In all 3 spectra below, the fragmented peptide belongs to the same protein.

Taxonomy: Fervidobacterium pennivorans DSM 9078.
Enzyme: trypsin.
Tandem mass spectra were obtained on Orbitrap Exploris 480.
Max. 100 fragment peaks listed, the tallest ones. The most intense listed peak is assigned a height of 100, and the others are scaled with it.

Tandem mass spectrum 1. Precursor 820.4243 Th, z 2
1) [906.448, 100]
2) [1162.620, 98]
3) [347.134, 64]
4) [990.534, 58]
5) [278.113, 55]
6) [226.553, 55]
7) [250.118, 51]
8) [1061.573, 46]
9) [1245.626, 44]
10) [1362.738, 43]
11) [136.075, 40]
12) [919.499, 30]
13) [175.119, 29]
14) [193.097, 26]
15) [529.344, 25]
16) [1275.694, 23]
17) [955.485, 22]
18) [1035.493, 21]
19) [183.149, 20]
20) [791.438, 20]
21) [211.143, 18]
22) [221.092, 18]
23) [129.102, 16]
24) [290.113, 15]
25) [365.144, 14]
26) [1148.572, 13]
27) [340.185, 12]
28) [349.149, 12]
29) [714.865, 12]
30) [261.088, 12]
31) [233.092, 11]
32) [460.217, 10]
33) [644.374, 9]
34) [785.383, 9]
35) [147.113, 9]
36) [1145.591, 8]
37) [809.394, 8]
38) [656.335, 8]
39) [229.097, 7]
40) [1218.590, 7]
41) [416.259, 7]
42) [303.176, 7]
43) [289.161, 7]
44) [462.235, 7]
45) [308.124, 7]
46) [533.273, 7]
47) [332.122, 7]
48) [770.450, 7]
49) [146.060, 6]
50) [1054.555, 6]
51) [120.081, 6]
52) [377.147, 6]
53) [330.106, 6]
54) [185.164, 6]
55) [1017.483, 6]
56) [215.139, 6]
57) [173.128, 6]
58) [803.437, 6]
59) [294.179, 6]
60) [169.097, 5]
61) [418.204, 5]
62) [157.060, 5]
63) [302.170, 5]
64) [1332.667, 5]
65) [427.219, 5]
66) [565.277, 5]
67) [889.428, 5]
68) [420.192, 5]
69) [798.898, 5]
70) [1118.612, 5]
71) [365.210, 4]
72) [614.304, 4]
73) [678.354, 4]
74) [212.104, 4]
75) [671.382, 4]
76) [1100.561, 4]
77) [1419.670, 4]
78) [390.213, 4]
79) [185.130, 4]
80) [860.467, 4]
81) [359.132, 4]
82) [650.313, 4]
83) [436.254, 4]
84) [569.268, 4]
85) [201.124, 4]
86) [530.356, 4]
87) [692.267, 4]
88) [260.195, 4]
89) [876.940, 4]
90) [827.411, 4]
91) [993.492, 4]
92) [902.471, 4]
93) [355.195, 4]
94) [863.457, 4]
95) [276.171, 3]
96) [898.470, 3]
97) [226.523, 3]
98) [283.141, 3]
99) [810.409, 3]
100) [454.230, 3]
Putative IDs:
- NYSITAAQFDLLQR: 0.99
Interpreted peaks: 1162.620 = y10 | 347.134 = b3-H2O | 990.534 = y8 | 278.113 = b2 | 250.118 = a2 | 1061.573 = y9 | 1362.738 = y12 | 136.075 = immonium Y | 919.499 = y7 | 175.119 = y1 | 529.344 = y4 | 1275.694 = y11 | 791.438 = y6 | 365.144 = b3 | 261.088 = b2-NH3 | 460.217 = b4-H2O | 644.374 = y5 | 1145.591 = y10-NH3 | 416.259 = y3 | 303.176 = y2 | 120.081 = immonium F | 215.139 = int IT | 173.128 = int SI-CO | 418.204 = int AAQF | 302.170 = int SIT | 650.313 = b6 | 201.124 = int SI | 902.471 = y7-NH3
Likely also present: FKNPAIVYMNNDVGLEGYAAFK [z=3] - 147.113 = y1 | 276.171 = b2 | 294.179 = y2 | 390.213 = b3 | 436.254 = y4 | 656.335 = y6 | 671.382 = b6 | 770.450 = b7 | 785.383 = y7 | 898.470 = y8 | 955.485 = y9 | 1054.555 = y10

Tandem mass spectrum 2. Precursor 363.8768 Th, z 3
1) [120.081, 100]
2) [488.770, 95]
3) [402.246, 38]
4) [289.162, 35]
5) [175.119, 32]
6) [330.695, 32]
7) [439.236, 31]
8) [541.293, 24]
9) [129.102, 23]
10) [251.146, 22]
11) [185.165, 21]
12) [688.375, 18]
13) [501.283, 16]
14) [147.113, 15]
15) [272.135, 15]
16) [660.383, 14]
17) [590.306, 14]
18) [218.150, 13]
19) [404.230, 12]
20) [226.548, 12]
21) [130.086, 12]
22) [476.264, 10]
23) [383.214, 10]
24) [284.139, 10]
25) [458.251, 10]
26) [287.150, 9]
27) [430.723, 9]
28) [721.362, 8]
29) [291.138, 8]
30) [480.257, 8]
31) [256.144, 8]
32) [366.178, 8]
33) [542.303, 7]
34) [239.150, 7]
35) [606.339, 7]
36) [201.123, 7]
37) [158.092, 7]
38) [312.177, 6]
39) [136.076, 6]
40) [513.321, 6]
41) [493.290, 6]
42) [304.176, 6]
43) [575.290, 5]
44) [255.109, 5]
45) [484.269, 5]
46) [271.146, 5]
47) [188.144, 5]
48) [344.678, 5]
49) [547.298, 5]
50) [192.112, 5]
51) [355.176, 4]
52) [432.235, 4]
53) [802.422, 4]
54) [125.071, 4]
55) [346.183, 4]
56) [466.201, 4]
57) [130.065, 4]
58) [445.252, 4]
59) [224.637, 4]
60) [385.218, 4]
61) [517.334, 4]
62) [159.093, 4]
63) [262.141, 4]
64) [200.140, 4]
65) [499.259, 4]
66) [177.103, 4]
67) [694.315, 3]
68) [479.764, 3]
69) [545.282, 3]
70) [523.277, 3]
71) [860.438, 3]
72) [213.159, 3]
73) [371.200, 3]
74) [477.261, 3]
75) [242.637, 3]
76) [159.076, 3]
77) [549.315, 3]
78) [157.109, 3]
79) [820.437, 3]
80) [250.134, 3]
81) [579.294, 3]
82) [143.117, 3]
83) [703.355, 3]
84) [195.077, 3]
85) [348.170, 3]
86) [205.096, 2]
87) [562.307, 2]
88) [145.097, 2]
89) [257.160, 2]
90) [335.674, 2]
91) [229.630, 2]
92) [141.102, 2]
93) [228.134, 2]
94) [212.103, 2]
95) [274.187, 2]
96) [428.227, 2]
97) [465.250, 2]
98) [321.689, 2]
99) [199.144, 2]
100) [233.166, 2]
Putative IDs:
- LVRDGFLNR: 0.99
Interpreted peaks: 120.081 = immonium F | 488.770 = y8^2 | 402.246 = y3 | 289.162 = y2 | 175.119 = y1 | 439.236 = y7^2 | 185.165 = a2 | 688.375 = b6 | 272.135 = y2-NH3 | 660.383 = a6 | 458.251 = b8^2 | 430.723 = y7-NH3^2 | 721.362 = y6 | 480.257 = y8-NH3^2 | 606.339 = y5 | 158.092 = y1-NH3 | 385.218 = y3-NH3 | 200.140 = int LN-CO | 177.103 = int GF-CO | 479.764 = y8-H2O^2 | 860.438 = y7-NH3 | 213.159 = b2 | 549.315 = y4 | 157.109 = y1-H2O | 703.355 = y6-H2O | 205.096 = int GF | 228.134 = int LN | 428.227 = int VRDG
Likely also present: FRATNPWAK [z=3] - 147.113 = y1 | 218.150 = y2 | 304.176 = b2 | 404.230 = y3 | 476.264 = b4 | 501.283 = y4 | 590.306 = b5

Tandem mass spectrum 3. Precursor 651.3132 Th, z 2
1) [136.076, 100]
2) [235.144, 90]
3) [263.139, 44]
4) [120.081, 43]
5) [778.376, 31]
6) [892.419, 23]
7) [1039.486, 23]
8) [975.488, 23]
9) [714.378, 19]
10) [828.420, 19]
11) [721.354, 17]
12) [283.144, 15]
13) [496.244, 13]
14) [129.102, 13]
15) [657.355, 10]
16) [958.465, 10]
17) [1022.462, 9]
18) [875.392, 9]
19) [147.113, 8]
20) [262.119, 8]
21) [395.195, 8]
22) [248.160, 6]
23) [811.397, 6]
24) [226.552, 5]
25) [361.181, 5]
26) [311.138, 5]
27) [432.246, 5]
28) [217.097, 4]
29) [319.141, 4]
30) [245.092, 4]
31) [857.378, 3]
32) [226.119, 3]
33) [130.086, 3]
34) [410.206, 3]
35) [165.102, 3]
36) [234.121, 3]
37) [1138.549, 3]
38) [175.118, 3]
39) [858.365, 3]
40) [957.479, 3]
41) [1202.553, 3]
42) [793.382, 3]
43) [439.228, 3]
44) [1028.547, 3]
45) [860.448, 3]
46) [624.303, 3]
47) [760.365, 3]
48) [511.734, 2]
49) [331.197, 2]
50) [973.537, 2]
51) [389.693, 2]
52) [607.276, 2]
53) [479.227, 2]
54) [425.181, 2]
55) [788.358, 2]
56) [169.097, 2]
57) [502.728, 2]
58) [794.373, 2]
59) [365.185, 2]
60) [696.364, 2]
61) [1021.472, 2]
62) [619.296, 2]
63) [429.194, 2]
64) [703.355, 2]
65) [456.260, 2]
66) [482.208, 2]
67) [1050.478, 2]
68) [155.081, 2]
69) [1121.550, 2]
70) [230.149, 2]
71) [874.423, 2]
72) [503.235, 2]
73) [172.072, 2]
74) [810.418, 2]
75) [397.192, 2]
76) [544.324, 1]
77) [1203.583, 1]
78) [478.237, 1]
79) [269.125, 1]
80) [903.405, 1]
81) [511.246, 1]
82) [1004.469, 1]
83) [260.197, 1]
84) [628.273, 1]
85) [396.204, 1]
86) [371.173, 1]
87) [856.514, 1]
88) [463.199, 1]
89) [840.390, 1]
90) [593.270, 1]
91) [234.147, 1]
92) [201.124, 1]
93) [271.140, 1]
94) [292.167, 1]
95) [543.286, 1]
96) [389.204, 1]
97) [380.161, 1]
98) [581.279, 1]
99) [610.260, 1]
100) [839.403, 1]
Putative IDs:
- VYFNGPQTM[Oxidation]TK: 0.99
Interpreted peaks: 136.076 = immonium Y | 235.144 = a2 | 263.139 = b2 | 120.081 = immonium F | 778.376 = y7 | 892.419 = y8 | 1039.486 = y9 | 975.488 = y9-CH4SO | 714.378 = y7-CH4SO | 828.420 = y8-CH4SO | 721.354 = y6 | 283.144 = int YF-CO | 496.244 = y4 | 129.102 = y1-H2O | 657.355 = y6-CH4SO | 1022.462 = y9-NH3 | 875.392 = y8-NH3 | 147.113 = y1 | 262.119 = int FN | 395.195 = y3 | 248.160 = y2 | 361.181 = y6^2 | 311.138 = int YF | 432.246 = y4-CH4SO | 319.141 = int FNG | 226.119 = int PQ | 130.086 = y1-NH3 | 410.206 = b3 | 1138.549 = y10-CH4SO | 1202.553 = y10 | 624.303 = y5 | 760.365 = y7-H2O | 511.734 = y9-NH3^2 | 331.197 = y3-CH4SO | 389.693 = y7^2 | 607.276 = y5-NH3 | 425.181 = int YFN | 1021.472 = y9-H2O | 155.081 = int GP | 230.149 = y2-H2O | 172.072 = int NG | 478.237 = y4-H2O | 269.125 = int NGP | 511.246 = y9-H2O^2 | 593.270 = y10-NH3^2

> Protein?
Transcriptional regulator (Ferpe_0781, H9UBK5).

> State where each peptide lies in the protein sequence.
NYSITAAQFDLLQR (41-54), VYFNGPQTMTK (55-65), LVRDGFLNR (84-92).

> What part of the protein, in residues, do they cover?
Sequence coverage: 34/154 residues, 22%.